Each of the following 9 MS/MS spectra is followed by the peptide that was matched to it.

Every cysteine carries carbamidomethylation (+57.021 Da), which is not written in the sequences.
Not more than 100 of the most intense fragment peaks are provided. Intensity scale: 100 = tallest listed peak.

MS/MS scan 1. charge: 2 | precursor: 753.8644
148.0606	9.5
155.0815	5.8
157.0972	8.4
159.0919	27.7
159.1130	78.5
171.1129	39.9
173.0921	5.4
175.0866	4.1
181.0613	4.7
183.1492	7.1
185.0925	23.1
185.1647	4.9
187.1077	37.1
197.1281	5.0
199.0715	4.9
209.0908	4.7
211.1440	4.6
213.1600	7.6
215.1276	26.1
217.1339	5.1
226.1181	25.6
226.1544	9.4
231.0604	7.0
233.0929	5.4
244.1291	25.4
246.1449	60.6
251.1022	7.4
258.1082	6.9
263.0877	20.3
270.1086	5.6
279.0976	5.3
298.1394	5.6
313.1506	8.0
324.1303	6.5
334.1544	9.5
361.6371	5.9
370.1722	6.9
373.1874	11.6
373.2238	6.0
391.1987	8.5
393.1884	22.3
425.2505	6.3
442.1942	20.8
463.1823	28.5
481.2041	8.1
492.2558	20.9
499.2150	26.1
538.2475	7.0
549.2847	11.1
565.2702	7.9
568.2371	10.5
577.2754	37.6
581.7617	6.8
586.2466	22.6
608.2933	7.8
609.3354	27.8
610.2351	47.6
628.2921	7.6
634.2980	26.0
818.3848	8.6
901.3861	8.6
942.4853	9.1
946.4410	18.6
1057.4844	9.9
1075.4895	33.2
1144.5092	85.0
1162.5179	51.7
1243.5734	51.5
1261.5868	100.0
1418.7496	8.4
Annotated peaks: 246.1449 -> y3 +IGG, 244.1291 -> b2 +DK, 391.1987 -> b3 +F, 577.2754 -> b4 +W, 634.2980 -> b5 +G, 818.3848 -> b7 +PS, 946.4410 -> b9 +GA, 1075.4895 -> b10 +E, 538.2475 -> b10++, 1162.5179 -> b11 +S, 581.7617 -> b11++, 1261.5868 -> b12 +V, 226.1181 -> b2-H2O, 373.1874 -> b3-H2O, 1057.4844 -> b10-H2O, 1144.5092 -> b11-H2O, 1243.5734 -> b12-H2O, 549.2847 -> a4, 155.0815 -> internal GP, 157.0972 -> internal PS-CO, 159.1130 -> internal SV-CO, 171.1129 -> internal IG, 185.0925 -> internal PS, 185.1647 -> internal VI-CO, 187.1077 -> internal SV, 213.1600 -> internal VI, 258.1082 -> internal GAE, 313.1506 -> internal PSGA, 334.1544 -> internal FW, 442.1942 -> internal PSGAE, 159.0919 -> immonium W
Leading candidate: DKFWGPSGAESVIGG
Confidence in the match: 99%
Not ruled out: none close

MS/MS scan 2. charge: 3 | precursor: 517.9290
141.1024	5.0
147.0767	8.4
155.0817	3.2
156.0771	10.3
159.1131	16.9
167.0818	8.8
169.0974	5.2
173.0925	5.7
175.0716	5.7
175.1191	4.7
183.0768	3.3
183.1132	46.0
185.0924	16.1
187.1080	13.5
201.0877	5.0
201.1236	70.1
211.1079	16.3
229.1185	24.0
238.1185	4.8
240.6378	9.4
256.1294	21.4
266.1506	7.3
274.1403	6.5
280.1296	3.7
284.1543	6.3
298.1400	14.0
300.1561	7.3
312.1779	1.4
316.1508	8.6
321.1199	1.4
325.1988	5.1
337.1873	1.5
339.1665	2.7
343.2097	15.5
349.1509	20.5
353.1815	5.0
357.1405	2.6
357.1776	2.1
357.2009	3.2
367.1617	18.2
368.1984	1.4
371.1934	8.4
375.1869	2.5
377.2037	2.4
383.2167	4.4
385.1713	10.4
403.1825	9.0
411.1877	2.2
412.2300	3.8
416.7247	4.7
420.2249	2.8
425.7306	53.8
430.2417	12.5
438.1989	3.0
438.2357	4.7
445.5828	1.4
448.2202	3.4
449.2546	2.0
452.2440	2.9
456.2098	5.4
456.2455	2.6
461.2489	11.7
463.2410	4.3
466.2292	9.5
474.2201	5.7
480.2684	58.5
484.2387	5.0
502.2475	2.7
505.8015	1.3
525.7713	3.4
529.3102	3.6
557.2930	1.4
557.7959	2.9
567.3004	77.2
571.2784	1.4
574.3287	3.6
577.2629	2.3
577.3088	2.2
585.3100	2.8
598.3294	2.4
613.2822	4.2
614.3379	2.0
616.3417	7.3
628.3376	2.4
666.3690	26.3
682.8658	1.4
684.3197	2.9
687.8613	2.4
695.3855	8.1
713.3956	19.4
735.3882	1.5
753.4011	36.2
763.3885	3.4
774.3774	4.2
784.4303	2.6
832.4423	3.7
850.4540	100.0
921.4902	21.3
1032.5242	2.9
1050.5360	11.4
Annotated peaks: 156.0771 -> y1 +H, 312.1779 -> y2 +R, 383.2167 -> y3 +A, 480.2684 -> y4 +P, 240.6378 -> y4++, 567.3004 -> y5 +S, 284.1543 -> y5++, 666.3690 -> y6 +V, 753.4011 -> y7 +S, 377.2037 -> y7++, 850.4540 -> y8 +P, 425.7306 -> y8++, 921.4902 -> y9 +A, 461.2489 -> y9++, 1050.5360 -> y10 +E, 525.7713 -> y10++, 229.1185 -> b2 +EV, 316.1508 -> b3 +S, 403.1825 -> b4 +S, 502.2475 -> b5 +V, 463.2410 -> y4-NH3, 735.3882 -> y7-H2O, 368.1984 -> y7-H2O++, 832.4423 -> y8-H2O, 416.7247 -> y8-H2O++, 452.2440 -> y9-H2O++, 1032.5242 -> y10-H2O, 211.1079 -> b2-H2O, 298.1400 -> b3-H2O, 385.1713 -> b4-H2O, 484.2387 -> b5-H2O, 613.2822 -> b6-H2O, 684.3197 -> b7-H2O, 201.1236 -> a2, 375.1869 -> a4, 141.1024 -> internal AP-CO, 147.0767 -> internal SS-CO, 159.1131 -> internal VS-CO, 167.0818 -> internal PS-H2O, 169.0974 -> internal AP, 173.0925 -> internal EA-CO, 175.0716 -> internal SS, 183.0768 -> internal EA-H2O, 185.0924 -> internal PS, 187.1080 -> internal VS, 201.0877 -> internal EA, 238.1185 -> internal APS-H2O, 256.1294 -> internal APS, 274.1403 -> internal VSS, 300.1561 -> internal VEA, 325.1988 -> internal PAR, 371.1934 -> internal PSVS, 412.2300 -> internal SPAR
Leading candidate: EVSSVEAPSVSPARH
Confidence in the match: 99%
Not ruled out: none close

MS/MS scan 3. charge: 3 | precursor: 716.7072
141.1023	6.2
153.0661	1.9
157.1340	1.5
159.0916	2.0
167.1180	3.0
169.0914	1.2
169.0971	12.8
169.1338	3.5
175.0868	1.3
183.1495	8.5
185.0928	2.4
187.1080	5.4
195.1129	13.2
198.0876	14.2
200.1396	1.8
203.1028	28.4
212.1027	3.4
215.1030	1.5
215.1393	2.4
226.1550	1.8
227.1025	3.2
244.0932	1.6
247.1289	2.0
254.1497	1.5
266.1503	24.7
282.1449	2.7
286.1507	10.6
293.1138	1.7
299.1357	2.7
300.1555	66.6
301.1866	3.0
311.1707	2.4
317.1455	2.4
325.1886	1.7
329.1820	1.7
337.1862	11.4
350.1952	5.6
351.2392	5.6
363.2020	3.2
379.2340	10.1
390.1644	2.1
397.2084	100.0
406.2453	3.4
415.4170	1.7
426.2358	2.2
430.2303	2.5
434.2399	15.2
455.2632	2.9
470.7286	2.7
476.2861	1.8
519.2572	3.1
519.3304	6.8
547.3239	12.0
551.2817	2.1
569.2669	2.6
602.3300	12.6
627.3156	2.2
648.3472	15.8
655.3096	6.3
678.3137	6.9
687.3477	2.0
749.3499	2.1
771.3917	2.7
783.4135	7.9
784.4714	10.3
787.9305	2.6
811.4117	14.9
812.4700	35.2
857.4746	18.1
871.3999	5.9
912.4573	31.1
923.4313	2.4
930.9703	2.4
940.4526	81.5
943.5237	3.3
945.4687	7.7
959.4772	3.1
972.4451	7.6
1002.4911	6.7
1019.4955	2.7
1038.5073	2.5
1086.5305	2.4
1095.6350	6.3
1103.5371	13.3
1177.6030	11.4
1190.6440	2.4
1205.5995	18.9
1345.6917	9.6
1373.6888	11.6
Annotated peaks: 203.1028 -> y2 +PS, 300.1555 -> y3 +P, 397.2084 -> y4 +P, 943.5237 -> y10, 286.1507 -> b2 +RE, 648.3472 -> b6, 811.4117 -> b7 +Y, 940.4526 -> b8 +E, 470.7286 -> b8++, 519.2572 -> b9++ +P, 1205.5995 -> b11 +PA, 1373.6888 -> b13 +PA, 687.3477 -> b13++, 771.3917 -> b15++ +PA, 185.0928 -> y2-H2O, 282.1449 -> y3-H2O, 923.4313 -> b8-NH3, 1019.4955 -> b9-H2O, 783.4135 -> a7, 912.4573 -> a8, 1177.6030 -> a11, 1345.6917 -> a13, 141.1023 -> internal PA-CO, 167.1180 -> internal PP-CO, 169.0971 -> internal PA, 195.1129 -> internal PP, 227.1025 -> internal EP, 266.1503 -> internal PPA, 293.1138 -> internal YE, 337.1862 -> internal PAPA, 363.2020 -> internal PPPA, 379.2340 -> internal PAPL, 390.1644 -> internal YEP, 434.2399 -> internal PPAPA, 476.2861 -> internal PAPLP, 547.3239 -> internal PAPAPL, 655.3096 -> internal PPPAYE
Leading candidate: REPPPAYEPPAPAPAPLPPPS
Confidence in the match: 99%
Not ruled out: none close

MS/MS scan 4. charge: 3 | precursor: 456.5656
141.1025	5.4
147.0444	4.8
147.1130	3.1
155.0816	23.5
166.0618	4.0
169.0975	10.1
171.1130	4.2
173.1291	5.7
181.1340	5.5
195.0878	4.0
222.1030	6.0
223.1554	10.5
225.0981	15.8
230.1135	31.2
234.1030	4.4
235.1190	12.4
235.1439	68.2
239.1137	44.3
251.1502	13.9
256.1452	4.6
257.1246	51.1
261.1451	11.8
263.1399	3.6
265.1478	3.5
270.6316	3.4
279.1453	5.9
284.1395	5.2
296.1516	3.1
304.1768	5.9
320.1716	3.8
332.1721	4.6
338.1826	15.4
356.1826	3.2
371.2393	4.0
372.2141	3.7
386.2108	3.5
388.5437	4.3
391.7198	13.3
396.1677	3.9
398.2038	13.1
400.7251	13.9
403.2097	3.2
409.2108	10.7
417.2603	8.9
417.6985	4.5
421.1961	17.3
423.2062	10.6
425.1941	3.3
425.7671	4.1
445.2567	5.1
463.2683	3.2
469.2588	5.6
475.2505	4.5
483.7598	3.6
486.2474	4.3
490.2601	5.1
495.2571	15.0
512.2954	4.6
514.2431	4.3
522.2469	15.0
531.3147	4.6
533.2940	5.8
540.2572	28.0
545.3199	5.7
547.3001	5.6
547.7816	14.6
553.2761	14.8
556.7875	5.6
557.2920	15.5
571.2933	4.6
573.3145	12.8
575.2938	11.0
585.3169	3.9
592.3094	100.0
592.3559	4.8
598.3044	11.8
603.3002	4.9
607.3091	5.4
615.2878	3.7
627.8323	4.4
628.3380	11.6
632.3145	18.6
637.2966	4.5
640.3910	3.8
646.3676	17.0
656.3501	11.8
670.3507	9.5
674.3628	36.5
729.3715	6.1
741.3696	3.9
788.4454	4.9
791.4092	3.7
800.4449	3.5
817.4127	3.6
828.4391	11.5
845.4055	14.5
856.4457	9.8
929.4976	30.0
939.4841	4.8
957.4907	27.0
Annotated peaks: 257.1246 -> y2 +HT, 222.1030 -> y3++ +W, 540.2572 -> y4 +P, 270.6316 -> y4++, 475.2505 -> y8++, 556.7875 -> y9++ +Y, 607.3091 -> y10++ +T, 155.0816 -> b2 +GP, 575.2938 -> b5 +TYR, 632.3145 -> b6 +G, 729.3715 -> b7 +P, 828.4391 -> b8 +V, 239.1137 -> y2-H2O, 425.1941 -> y3-H2O, 522.2469 -> y4-H2O, 598.3044 -> y10-H2O++, 279.1453 -> b5-H2O++, 615.2878 -> b6-NH3, 356.1826 -> b7-H2O++, 547.7816 -> b10-NH3++, 547.3001 -> a5, 800.4449 -> a8, 421.1961 -> internal PWH
Leading candidate: GPTYRGPVPWHT
Confidence in the match: 99%
Not ruled out: none close

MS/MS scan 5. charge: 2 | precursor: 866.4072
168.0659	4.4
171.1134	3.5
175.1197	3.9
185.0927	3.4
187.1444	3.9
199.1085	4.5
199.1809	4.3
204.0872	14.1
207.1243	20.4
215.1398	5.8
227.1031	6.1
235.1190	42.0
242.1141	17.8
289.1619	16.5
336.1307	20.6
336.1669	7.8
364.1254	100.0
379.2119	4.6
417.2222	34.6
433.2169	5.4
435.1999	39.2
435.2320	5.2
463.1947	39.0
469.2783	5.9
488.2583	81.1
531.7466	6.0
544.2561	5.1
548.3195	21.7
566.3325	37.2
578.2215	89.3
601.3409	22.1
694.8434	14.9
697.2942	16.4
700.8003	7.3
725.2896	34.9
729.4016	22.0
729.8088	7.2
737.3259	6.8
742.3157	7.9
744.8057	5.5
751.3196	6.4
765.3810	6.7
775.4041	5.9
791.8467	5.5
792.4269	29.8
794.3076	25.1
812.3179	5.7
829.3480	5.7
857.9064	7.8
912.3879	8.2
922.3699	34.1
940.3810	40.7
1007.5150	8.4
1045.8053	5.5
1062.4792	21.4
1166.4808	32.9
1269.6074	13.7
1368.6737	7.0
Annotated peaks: 469.2783 -> y4, 566.3325 -> y5 +P, 792.4269 -> y7 +PE, 1007.5150 -> y9 +SQ, 1269.6074 -> y11 +DF, 1368.6737 -> y12 +V, 364.1254 -> b3 +(pyro)-QDH, 463.1947 -> b4 +V, 578.2215 -> b5 +D, 725.2896 -> b6 +F, 812.3179 -> b7 +S, 940.3810 -> b8 +Q, 1166.4808 -> b10 +PE, 700.8003 -> b12++ +PH, 751.3196 -> b13++ +T, 548.3195 -> y5-H2O, 794.3076 -> b7-H2O, 922.3699 -> b8-H2O, 742.3157 -> b13-H2O++, 791.8467 -> b14-H2O++, 336.1307 -> a3, 435.1999 -> a4, 697.2942 -> a6, 912.3879 -> a8, 199.1085 -> internal PE-CO, 207.1243 -> internal PH-CO, 227.1031 -> internal PE, 235.1190 -> internal PH, 336.1669 -> internal PHT
Leading candidate: (pyro)-QDHVDFSQPEPHTVL
Confidence in the match: 99%
Not ruled out: none close

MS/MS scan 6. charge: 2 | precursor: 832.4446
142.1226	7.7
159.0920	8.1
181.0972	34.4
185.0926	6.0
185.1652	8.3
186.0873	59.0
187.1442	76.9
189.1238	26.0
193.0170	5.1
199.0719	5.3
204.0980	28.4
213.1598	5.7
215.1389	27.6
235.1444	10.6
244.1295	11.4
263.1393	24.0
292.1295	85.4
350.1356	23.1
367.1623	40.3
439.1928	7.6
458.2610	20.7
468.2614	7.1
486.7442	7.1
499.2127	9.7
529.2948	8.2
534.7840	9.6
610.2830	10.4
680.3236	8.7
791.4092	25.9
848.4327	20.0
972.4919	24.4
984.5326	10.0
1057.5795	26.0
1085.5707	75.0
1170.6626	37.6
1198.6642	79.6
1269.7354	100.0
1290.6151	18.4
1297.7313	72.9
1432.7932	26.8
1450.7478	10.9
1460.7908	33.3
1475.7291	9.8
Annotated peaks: 204.0980 -> y2 +QG, 367.1623 -> y3 +Y, 215.1389 -> b2 +TI, 972.4919 -> b9, 486.7442 -> b9++, 1085.5707 -> b10 +L, 1198.6642 -> b11 +L, 1297.7313 -> b12 +V, 1460.7908 -> b13 +Y, 186.0873 -> y2-H2O, 350.1356 -> y3-NH3, 534.7840 -> b10-NH3++, 187.1442 -> a2, 1057.5795 -> a10, 1170.6626 -> a11, 1269.7354 -> a12, 1432.7932 -> a13, 185.1652 -> internal LV-CO, 213.1598 -> internal LV, 235.1444 -> internal VY-CO, 263.1393 -> internal VY, 292.1295 -> internal YQ
Leading candidate: TIEFRGPNGLLVYQG
Confidence in the match: 90%
Not ruled out: none close

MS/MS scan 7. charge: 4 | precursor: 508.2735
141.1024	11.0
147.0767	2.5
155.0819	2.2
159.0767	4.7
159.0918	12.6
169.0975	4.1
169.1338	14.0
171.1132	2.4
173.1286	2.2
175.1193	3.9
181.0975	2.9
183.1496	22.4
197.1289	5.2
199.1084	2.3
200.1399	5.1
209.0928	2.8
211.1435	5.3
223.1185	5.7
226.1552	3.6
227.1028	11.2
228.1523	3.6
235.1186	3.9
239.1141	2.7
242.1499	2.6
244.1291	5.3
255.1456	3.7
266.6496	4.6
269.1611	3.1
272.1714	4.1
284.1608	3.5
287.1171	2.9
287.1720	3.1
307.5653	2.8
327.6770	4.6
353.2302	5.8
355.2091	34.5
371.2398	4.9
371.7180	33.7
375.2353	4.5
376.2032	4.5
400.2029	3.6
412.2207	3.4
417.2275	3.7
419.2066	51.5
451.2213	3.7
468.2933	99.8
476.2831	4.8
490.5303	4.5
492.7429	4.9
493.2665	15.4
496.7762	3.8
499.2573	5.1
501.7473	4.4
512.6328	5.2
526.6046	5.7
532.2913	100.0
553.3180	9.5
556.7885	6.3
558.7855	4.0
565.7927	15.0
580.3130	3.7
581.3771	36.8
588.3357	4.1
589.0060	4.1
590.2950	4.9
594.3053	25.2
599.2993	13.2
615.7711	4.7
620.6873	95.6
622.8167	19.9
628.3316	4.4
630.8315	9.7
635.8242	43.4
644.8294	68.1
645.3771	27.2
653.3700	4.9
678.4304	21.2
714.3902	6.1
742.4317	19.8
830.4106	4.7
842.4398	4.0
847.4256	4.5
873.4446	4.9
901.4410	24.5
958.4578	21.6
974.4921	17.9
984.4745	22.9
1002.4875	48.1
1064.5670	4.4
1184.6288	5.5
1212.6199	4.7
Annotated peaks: 272.1714 -> y2 +RP, 419.2066 -> y3 +M(ox), 532.2913 -> y4 +L, 266.6496 -> y4++, 645.3771 -> y5 +L, 742.4317 -> y6 +P, 371.7180 -> y6++, 159.0767 -> b2 +SA, 287.1720 -> b3 +K, 242.1499 -> b5++ +PV, 493.2665 -> b9++, 558.7855 -> b10++ +M, 594.3053 -> b11++ +A, 644.8294 -> b12++ +T, 255.1456 -> y2-NH3, 355.2091 -> y3-CH4SO, 468.2933 -> y4-CH4SO, 581.3771 -> y5-CH4SO, 678.4304 -> y6-CH4SO, 1184.6288 -> y10-NH3, 269.1611 -> b3-H2O, 635.8242 -> b12-H2O++, 284.1608 -> internal PVS, 412.2207 -> internal PVSQ, 417.2275 -> internal LM(ox)R
Leading candidate: SAKPVSQMRMATPLLM(ox)RP
Confidence in the match: 99%
Not ruled out: none close

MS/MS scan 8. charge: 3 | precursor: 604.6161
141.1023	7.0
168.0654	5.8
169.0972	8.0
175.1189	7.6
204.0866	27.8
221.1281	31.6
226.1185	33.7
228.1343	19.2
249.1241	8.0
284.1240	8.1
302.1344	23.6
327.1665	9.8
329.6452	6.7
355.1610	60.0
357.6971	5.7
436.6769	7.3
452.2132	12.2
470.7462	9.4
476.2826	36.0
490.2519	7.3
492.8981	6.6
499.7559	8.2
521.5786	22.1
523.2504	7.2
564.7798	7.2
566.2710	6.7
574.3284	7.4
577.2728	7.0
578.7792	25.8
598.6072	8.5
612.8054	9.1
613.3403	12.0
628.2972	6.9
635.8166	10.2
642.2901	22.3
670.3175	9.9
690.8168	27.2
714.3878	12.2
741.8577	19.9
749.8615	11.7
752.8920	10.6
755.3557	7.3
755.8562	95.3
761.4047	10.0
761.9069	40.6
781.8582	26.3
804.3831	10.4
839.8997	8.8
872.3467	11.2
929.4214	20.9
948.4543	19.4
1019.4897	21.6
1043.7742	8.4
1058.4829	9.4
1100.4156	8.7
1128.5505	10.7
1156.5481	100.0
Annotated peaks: 302.1344 -> y3 +PAD, 228.1343 -> b2 +VQ, 948.4543 -> b8, 1019.4897 -> b9 +A, 1156.5481 -> b10 +H, 578.7792 -> b10++, 755.8562 -> b13++ +PQE, 804.3831 -> b14++ +P, 839.8997 -> b15++ +A, 284.1240 -> y3-H2O, 1128.5505 -> a10, 598.6072 -> parent-H2O+++, 355.1610 -> internal PQE, 452.2132 -> internal PQEP, 523.2504 -> internal PQEPA
Leading candidate: VQANRYSEAHPQEPAD
Confidence in the match: 90%
Not ruled out: none close

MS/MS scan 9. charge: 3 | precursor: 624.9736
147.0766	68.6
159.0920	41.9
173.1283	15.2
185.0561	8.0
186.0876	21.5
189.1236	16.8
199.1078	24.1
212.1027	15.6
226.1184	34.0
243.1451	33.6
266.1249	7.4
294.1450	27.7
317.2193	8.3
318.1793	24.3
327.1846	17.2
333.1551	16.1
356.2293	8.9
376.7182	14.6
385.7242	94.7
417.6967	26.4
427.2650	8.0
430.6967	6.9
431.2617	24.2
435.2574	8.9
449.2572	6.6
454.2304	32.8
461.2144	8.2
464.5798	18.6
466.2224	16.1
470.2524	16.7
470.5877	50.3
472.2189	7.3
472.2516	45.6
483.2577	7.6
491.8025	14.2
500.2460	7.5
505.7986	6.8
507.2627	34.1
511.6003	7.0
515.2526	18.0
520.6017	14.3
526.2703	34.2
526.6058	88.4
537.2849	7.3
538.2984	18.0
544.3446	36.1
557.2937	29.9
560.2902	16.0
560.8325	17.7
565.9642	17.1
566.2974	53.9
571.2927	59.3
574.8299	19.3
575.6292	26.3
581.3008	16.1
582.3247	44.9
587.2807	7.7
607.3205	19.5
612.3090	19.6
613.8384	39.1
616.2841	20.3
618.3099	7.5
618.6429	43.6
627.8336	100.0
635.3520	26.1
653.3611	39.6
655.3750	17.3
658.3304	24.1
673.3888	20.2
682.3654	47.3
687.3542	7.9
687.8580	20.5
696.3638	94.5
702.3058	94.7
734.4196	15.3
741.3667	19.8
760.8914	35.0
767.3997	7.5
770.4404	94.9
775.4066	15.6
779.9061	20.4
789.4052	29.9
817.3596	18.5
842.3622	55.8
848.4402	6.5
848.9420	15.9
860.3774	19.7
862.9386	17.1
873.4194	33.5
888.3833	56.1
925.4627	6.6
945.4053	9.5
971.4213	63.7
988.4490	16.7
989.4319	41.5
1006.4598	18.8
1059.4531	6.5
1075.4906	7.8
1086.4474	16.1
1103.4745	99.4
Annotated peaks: 189.1236 -> y2 +AV, 317.2193 -> y3 +K, 431.2617 -> y4 +N, 544.3446 -> y5 +I, 673.3888 -> y6 +E, 770.4404 -> y7 +P, 385.7242 -> y7++, 500.2460 -> b4, 587.2807 -> b5 +S, 294.1450 -> b5++, 702.3058 -> b6 +D, 888.3833 -> b7 +W, 989.4319 -> b8 +T, 1103.4745 -> b9 +N, 655.3750 -> y6-H2O, 376.7182 -> y7-H2O++, 971.4213 -> b8-H2O, 1086.4474 -> b9-NH3, 472.2516 -> a4, 356.2293 -> internal INK, 427.2650 -> internal INKA, 454.2304 -> internal NPEI, 582.3247 -> internal PEINK, 653.3611 -> internal PEINKA, 159.0920 -> immonium W
Leading candidate: DDIRSDWTNPEINKAV
Confidence in the match: 99%
Not ruled out: none close

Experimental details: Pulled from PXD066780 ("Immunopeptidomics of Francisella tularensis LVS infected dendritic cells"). No protease was used to prepare these peptides. Source instrument: Q Exactive.